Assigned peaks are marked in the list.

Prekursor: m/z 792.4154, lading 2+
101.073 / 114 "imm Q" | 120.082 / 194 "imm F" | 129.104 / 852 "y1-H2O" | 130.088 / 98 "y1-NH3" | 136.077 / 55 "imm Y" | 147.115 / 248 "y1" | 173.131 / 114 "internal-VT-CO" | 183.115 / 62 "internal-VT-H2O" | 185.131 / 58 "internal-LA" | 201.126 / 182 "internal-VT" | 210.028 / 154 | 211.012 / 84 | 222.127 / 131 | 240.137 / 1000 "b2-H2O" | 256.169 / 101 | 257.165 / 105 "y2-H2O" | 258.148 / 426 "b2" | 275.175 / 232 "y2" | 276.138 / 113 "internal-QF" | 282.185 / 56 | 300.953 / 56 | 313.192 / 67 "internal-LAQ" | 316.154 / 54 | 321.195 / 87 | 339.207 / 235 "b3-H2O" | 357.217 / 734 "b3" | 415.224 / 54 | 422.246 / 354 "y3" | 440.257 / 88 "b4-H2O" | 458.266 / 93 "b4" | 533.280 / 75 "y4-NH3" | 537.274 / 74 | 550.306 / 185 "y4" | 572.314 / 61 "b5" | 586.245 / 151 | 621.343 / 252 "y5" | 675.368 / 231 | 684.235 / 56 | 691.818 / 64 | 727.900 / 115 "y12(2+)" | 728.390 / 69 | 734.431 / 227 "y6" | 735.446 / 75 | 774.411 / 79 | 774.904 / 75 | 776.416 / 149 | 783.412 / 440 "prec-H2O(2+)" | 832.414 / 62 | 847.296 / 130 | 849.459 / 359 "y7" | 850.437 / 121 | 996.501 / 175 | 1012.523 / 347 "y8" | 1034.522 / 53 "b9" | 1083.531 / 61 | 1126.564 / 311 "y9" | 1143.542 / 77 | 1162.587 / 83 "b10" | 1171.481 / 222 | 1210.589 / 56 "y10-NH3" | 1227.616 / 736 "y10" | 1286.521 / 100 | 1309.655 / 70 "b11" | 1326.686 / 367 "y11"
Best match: EKVTNYDLAQFQK 99%
PTMs: none
Explained intensity: 77%
Bonds covered: 12 of 12
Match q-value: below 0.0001
Neutral mass: 1582.816 Da

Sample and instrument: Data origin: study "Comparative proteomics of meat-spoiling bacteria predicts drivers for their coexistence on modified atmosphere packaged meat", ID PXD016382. Recorded for this sample: material: bacterial cells; medium: meat simulation medium; time: exponential growth phase. Digestion protease: trypsin. Mass spectrometer Q Exactive HF-X, fragmentation HCD.